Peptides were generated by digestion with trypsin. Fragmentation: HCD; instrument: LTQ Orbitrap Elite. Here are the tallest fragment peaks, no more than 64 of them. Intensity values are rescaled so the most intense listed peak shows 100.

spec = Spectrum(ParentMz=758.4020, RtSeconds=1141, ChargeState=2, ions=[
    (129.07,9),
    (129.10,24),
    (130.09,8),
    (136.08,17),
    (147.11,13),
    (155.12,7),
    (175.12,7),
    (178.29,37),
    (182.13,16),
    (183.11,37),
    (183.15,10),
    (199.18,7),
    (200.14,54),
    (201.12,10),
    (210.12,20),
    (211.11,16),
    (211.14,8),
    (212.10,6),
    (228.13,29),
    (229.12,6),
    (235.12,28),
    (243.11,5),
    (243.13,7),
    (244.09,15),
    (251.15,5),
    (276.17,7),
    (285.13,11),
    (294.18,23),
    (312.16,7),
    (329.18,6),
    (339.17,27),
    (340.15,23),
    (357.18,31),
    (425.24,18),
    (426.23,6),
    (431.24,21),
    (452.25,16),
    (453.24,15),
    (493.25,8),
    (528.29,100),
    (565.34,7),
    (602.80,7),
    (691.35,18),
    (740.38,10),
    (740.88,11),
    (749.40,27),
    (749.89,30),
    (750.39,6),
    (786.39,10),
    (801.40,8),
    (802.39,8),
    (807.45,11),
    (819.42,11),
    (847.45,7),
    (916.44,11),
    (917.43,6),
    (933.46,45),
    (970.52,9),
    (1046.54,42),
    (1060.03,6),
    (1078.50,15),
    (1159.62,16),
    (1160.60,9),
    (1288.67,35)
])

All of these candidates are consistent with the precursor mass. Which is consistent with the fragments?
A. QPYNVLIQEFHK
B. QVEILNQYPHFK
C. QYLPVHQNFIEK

B.

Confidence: confident
Peak labels:
* 129.10 = y1-H2O
* 130.09 = y1-NH3
* 136.08 = immonium Y
* 147.11 = y1
* 200.14 = a2
* 201.12 = internal VE-CO
* 210.12 = b2-H2O
* 211.11 = b2-NH3
* 228.13 = b2
* 229.12 = internal VE
* 235.12 = internal PH
* 243.11 = internal NQ
* 243.13 = internal EI
* 276.17 = y2-H2O
* 285.13 = internal HF
* 294.18 = y2
* 329.18 = a3
* 339.17 = b3-H2O
* 340.15 = b3-NH3
* 357.18 = b3
* 431.24 = y3
* 452.25 = b4-H2O
* 453.24 = b4-NH3
* 528.29 = y4
* 565.34 = b5-H2O
* 602.80 = b10-H2O++
* 691.35 = y5
* 749.40 = p-H2O++
* 749.89 = p-NH3++
* 802.39 = y6-NH3
* 819.42 = y6
* 916.44 = y7-NH3
* 933.46 = y7
* 1046.54 = y8
* 1159.62 = y9
* 1288.67 = y10